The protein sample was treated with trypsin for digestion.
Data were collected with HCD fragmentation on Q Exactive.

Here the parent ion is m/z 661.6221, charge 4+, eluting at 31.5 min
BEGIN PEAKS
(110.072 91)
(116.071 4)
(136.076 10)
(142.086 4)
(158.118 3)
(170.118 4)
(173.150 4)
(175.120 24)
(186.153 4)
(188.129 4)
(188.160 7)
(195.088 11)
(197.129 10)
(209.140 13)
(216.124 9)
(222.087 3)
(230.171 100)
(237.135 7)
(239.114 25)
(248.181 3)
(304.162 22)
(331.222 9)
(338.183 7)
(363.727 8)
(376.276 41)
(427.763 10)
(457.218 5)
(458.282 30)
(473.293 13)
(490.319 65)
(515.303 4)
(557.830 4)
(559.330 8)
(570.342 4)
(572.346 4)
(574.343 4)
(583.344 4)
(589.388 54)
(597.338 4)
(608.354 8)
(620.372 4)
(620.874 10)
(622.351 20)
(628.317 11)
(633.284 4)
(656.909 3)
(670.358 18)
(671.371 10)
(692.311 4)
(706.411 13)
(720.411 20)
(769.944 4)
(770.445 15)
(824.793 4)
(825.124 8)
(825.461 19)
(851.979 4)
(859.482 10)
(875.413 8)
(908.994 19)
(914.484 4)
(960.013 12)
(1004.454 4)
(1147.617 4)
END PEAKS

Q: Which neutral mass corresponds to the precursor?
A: 2642.459 Da = 4 × (m/z − 1.00728).

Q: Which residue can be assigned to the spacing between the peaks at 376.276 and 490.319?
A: For a gap of 114.043, the match is asparagine (N), with residue mass 114.043.

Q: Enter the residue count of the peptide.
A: Peptide length = 16 residues.

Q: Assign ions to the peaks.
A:
376.276,y1 +K[TMT6plex]
490.319,y2 +N
589.388,y3 +V
363.727,y4^2 +H
458.282,b1 +[TMT6plex]-K[Succinyl]
670.358,b3 +PD
557.830,b5^2 +SK[TMT6plex]
622.351,b6^2 +E
720.411,b8^2 +PV
769.944,b9^2 +V
908.994,b11^2 +YD
473.293,y2-NH3
197.129,internal PV
209.140,internal HV-CO
237.135,internal HV
239.114,internal TH
338.183,internal THV
574.343,internal SK[TMT6plex]E
110.072,H immonium
136.076,Y immonium
230.171,intact tag

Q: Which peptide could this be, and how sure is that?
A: [TMT6plex]-K[Succinyl]PDSK[TMT6plex]EPVVYDTHVNK[TMT6plex] (0.90)

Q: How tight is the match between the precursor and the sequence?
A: The deviation from the calculated m/z of 661.6204 is +2.6 ppm.

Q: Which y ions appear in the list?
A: y1, y2, y3 and y4.

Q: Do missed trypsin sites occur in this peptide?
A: 1, after K5.